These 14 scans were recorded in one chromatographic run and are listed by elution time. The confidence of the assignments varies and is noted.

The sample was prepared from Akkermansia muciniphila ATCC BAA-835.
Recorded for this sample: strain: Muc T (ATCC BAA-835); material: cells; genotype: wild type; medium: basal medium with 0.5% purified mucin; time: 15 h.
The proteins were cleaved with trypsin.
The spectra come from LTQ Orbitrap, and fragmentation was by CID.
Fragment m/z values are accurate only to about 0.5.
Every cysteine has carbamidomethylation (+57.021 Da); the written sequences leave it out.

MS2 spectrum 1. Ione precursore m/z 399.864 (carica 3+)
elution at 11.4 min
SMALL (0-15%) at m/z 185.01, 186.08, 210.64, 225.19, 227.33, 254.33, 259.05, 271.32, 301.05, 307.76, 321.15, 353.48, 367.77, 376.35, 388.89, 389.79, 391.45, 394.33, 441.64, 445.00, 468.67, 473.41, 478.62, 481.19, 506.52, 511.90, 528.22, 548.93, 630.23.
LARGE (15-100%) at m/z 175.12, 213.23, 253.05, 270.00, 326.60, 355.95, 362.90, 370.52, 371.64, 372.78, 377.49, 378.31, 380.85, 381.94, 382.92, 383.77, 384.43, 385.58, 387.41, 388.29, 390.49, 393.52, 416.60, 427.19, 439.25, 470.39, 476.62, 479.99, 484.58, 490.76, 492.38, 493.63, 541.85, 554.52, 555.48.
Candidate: no confident match

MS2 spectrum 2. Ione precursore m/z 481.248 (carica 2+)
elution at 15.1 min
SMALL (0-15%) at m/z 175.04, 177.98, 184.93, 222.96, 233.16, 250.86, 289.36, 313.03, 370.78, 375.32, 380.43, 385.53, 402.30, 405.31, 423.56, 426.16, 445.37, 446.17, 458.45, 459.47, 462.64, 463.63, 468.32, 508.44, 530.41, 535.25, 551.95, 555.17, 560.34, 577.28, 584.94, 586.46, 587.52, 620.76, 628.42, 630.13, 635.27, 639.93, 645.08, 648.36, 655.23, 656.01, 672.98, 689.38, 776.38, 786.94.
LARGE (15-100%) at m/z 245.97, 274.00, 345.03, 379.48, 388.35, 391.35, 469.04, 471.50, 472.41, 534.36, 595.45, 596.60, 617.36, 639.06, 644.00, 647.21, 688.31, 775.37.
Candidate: CIASQLNR
Probability correct: 80%
Alternative assignments: something else (20%)
Ion assignments:
mz,ion
175.04,y1
402.30,y3
617.36,y5
688.31,y6
274.00,b2
345.03,b3
560.34,b5
655.23,b6-18
245.97,a2
472.41,precursor-18^2
689.38,y6+i

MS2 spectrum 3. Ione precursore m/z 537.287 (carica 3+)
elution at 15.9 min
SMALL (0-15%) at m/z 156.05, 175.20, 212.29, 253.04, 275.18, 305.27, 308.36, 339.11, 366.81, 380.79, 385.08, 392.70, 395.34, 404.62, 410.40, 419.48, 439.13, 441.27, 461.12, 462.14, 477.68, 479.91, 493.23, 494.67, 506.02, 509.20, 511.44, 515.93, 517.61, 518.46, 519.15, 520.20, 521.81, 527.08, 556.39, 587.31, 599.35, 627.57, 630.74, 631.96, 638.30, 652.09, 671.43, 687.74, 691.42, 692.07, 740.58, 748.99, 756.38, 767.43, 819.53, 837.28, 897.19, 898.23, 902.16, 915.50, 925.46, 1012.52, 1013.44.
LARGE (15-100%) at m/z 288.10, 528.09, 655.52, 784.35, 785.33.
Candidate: LDALQYHSQPRPGK
Probability correct: 55%
Alternative assignments: something else (45%)
Ion assignments:
mz,ion
599.35,y10^2
691.42,y12^2
748.99,y13^2
655.52,b11^2

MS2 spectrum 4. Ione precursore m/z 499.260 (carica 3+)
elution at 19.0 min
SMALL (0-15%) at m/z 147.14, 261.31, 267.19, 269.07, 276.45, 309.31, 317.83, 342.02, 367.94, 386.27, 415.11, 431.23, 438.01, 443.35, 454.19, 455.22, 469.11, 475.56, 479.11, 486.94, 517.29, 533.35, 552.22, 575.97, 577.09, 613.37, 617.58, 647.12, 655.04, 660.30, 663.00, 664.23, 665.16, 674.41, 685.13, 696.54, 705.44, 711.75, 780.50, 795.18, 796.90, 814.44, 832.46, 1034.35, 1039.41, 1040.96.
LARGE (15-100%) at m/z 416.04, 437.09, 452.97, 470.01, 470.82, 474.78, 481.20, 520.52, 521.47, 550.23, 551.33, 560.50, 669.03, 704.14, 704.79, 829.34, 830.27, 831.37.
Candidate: no peptide assigned

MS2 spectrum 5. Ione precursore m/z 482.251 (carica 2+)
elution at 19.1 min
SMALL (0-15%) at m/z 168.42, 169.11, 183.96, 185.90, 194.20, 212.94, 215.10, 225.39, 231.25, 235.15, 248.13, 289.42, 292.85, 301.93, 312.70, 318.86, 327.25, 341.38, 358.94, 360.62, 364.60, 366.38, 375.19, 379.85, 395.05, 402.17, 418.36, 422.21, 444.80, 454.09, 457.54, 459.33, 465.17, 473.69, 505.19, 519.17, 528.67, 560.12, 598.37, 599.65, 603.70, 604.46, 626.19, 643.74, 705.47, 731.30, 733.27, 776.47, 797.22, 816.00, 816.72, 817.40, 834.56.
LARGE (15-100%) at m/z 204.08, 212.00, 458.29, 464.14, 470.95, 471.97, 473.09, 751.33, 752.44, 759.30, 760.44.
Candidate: no peptide assigned

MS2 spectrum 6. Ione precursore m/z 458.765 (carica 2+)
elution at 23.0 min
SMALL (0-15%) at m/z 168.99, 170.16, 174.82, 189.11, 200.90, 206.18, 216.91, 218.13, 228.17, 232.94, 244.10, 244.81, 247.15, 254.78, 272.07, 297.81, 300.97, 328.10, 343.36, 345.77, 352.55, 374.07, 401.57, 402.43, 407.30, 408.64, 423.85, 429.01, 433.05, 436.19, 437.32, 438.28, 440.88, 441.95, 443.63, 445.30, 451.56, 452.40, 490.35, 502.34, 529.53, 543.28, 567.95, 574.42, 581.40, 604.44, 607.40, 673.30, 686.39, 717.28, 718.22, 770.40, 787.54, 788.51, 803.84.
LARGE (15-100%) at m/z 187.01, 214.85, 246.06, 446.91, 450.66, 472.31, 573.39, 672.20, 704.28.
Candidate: EAALSAKAR
Probability correct: 25%
Alternative assignments: QDARAKAR at M+1 (15%); something else (60%)
The fragments do not clearly separate these candidates.
Ion assignments, taking the likeliest candidate:
mz,ion
246.06,y2
272.07,b3
472.31,b5
770.40,y8-17
450.66,precursor-17^2

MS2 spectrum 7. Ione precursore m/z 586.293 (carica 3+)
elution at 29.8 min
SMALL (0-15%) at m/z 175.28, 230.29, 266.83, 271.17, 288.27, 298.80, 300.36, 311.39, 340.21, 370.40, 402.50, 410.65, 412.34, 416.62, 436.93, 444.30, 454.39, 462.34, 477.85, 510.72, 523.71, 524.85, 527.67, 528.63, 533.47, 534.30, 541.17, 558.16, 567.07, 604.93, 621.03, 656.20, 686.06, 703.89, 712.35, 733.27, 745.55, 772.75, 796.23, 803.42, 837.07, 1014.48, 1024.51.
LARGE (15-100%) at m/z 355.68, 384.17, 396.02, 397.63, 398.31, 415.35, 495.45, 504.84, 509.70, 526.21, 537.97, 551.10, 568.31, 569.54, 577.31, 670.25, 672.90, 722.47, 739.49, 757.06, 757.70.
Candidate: ANGAVPGVTDFSHTLDR
Probability correct: 30%
Alternative assignments: something else (70%)
Ion assignments:
mz,ion
175.28,y1
672.90,y12^2
722.47,y13^2
524.85,y15^3
384.17,b9^2

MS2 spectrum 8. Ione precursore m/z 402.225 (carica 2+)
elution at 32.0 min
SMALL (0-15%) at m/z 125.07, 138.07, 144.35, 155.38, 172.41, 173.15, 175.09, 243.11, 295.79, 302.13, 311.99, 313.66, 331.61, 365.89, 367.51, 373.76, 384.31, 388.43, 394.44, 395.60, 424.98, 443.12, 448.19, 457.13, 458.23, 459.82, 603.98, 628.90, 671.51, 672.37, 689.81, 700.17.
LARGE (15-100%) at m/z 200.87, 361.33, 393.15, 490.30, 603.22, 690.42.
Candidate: LSGNAVSR
Probability correct: 45%
Alternative assignments: something else (55%)
Ion assignments:
mz,ion
175.09,y1
361.33,y3
603.22,y6
302.13,y6^2
690.42,y7
200.87,b2
443.12,b5
672.37,y7-18
173.15,a2
393.15,precursor-18^2

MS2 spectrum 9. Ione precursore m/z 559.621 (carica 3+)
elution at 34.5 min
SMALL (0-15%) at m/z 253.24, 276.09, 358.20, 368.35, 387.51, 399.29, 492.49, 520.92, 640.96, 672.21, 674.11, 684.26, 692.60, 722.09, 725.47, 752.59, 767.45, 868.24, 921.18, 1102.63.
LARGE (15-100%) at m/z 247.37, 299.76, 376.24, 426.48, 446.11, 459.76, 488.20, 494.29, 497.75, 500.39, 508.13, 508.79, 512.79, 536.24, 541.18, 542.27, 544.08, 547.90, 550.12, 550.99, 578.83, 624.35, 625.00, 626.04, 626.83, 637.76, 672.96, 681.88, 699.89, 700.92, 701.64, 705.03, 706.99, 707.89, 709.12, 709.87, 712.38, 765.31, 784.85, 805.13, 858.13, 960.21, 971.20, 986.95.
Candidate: unassigned

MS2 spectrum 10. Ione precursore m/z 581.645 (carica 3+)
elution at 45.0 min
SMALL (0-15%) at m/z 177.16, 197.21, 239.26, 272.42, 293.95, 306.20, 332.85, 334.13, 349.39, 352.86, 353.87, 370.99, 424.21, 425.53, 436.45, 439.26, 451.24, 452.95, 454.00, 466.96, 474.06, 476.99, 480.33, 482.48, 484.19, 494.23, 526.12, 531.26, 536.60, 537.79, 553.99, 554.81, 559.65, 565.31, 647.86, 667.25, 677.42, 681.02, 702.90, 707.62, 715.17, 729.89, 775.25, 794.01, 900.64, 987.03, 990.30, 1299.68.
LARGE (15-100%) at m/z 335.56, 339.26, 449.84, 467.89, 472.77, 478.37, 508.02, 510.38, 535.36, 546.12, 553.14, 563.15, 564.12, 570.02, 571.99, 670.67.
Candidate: unidentified

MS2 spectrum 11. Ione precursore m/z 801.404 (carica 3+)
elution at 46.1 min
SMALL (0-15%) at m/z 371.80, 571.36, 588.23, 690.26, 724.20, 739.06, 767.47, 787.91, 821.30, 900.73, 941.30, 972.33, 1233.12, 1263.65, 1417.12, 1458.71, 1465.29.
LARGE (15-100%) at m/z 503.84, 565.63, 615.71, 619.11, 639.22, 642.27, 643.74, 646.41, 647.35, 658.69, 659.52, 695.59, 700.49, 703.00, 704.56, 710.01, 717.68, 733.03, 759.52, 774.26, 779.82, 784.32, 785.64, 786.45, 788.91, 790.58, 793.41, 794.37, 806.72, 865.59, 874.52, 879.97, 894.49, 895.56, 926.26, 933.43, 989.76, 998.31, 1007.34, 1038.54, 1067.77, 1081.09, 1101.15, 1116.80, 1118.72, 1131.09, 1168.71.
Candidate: none found

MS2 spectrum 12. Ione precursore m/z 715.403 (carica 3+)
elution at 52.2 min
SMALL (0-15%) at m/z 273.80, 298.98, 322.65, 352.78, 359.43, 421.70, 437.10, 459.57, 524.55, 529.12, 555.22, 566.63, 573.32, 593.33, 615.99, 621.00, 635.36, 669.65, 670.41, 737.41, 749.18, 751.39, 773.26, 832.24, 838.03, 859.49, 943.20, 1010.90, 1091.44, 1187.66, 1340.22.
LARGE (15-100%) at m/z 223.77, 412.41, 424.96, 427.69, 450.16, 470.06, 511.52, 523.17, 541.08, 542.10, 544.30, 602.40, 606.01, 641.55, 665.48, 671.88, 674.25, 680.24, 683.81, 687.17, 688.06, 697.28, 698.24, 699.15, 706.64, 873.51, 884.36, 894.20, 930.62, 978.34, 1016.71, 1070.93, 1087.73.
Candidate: no confident match

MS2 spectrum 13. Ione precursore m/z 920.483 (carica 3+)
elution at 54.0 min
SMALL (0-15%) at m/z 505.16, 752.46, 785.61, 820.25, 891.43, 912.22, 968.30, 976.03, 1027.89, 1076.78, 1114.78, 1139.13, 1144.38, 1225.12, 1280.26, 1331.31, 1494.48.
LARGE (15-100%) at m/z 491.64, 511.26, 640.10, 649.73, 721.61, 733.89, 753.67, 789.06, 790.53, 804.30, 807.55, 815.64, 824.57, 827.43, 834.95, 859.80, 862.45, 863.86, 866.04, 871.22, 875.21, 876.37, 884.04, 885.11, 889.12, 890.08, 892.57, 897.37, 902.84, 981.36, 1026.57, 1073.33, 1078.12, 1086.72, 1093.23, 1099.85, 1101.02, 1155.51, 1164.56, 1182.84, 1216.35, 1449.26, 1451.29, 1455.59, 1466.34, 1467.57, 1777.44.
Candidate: none found

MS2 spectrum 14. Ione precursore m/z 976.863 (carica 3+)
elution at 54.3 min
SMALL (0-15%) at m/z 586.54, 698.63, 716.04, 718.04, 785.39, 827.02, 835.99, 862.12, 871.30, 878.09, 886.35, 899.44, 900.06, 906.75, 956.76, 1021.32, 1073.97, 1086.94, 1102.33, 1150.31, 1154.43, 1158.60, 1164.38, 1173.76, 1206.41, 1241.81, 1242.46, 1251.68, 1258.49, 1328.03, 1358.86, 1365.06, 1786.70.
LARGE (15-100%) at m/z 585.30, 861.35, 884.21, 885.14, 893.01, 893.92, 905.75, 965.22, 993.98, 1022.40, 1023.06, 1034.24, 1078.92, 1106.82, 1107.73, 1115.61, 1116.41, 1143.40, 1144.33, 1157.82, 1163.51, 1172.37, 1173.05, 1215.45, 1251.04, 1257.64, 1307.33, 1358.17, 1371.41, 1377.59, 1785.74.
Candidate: no peptide assigned